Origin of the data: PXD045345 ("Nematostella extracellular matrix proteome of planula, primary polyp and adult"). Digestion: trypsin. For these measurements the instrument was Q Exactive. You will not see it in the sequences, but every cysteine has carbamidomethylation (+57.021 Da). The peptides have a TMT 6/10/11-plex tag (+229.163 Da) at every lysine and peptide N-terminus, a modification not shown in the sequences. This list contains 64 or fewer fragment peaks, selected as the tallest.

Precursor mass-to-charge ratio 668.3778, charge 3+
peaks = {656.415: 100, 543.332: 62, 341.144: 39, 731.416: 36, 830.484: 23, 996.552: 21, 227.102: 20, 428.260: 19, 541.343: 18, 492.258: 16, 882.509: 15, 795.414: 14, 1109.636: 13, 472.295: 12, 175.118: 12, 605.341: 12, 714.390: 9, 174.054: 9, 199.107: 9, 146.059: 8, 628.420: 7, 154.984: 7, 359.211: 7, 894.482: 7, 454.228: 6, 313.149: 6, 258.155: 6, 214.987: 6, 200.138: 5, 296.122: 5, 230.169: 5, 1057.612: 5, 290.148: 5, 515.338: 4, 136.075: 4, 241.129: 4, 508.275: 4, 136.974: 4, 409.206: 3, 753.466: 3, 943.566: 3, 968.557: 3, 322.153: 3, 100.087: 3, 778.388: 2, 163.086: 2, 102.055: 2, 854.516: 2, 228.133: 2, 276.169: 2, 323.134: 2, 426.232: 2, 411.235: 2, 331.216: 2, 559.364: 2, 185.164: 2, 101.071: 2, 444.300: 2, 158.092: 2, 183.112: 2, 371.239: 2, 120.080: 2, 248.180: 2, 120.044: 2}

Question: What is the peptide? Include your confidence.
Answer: ELALPENLVW[Trp->Kynurenin]IGLM[Oxidation]R
Match confidence: 0.90

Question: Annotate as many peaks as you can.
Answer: [(175.118, "y1"), (322.153, "y2"), (492.258, "y4"), (605.341, "y5"), (795.414, "y6"), (894.482, "y7"), (359.211, "b1"), (472.295, "b2"), (543.332, "b3"), (656.415, "b4"), (753.466, "b5"), (882.509, "b6"), (996.552, "b7"), (1109.636, "b8"), (158.092, "y1-NH3"), (258.155, "y2-CH4SO"), (371.239, "y3-CH4SO"), (428.260, "y4-CH4SO"), (541.343, "y5-CH4SO"), (731.416, "y6-CH4SO"), (778.388, "y6-NH3"), (830.484, "y7-CH4SO"), (943.566, "y8-CH4SO"), (1057.612, "y9-CH4SO"), (331.216, "a1"), (444.300, "a2"), (515.338, "a3"), (628.420, "a4"), (854.516, "a6"), (968.557, "a7"), (199.107, "int PE-CO"), (200.138, "int NL-CO"), (227.102, "int PE"), (228.133, "int NL"), (290.148, "int VW[Trp->Kynurenin]"), (323.134, "int PEN-H2O"), (341.144, "int PEN"), (454.228, "int LPEN"), (102.055, "immonium E"), (230.169, "cleaved tag")]

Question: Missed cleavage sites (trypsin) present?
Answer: No.